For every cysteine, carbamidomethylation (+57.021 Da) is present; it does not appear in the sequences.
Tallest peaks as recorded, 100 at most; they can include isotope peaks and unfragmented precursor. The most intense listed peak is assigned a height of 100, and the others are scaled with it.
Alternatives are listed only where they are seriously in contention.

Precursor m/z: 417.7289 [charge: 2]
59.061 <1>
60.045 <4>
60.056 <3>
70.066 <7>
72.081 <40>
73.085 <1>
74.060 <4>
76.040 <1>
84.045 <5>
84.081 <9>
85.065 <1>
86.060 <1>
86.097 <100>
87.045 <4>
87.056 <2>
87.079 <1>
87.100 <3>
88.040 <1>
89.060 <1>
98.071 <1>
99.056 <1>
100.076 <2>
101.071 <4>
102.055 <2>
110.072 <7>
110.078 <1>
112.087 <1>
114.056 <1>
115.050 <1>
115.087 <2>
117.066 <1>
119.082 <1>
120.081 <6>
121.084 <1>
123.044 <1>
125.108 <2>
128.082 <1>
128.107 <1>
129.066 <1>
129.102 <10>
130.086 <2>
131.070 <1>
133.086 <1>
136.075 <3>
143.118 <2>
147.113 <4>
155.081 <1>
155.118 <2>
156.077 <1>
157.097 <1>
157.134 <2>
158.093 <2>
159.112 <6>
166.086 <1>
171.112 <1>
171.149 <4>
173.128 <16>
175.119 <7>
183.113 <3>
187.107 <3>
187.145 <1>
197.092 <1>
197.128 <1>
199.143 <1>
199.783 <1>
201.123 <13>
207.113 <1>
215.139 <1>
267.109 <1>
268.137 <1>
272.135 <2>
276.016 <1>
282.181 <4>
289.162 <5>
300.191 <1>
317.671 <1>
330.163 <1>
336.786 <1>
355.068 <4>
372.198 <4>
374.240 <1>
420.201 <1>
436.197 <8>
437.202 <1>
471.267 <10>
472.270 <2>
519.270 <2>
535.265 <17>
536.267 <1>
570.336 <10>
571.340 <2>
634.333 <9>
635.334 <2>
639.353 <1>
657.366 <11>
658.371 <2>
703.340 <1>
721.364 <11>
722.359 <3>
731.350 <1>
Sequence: LSVVM[Oxidation]NR
Estimated probability: 99%
Alternatives: none in contention
Theoretical neutral mass: 833.4429 Da
Precursor error: +0.4 ppm
Matched intensity: 69%
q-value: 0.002
Neutral mass: 833.443 Da
Order not shown by the fragments: none
Fragment matches: 175.119 (y1) | 289.162 (y2) | 436.197 (y3) | 535.265 (y4) | 268.137 (y4++) | 634.333 (y5) | 317.671 (y5++) | 721.364 (y6) | 201.123 (b2) | 300.191 (b3) | 158.093 (y1-NH3) | 272.135 (y2-NH3) | 372.198 (y3-CH4SO) | 471.267 (y4-CH4SO) | 570.336 (y5-CH4SO) | 657.366 (y6-CH4SO) | 183.113 (b2-H2O) | 282.181 (b3-H2O) | 173.128 (a2) | 159.112 (internal SV-CO) | 171.149 (internal VV-CO) | 187.107 (internal SV) | 199.143 (internal VV) | 60.045 (Imm-S) | 72.081 (Imm-V) | 86.097 (Imm-L/I) | 87.056 (Imm-N) | 112.087 (Imm-R-NH3) | 73.085 (Imm-V iso1) | 437.202 (y3 iso1) | 472.270 (y4-CH4SO iso1) | 536.267 (y4 iso1) | 571.340 (y5-CH4SO iso1) | 635.334 (y5 iso1) | 658.371 (y6-CH4SO iso1)

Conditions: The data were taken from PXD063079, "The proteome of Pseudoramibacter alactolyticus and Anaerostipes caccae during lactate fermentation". Organisms in this study: Anaerostipes caccae and Pseudoramibacter alactolyticus. Sample details: material: cells; time: mid-exponential phase. Protein digestion was performed with trypsin. The measurements used Q Exactive as the mass spectrometer and HCD for fragmentation.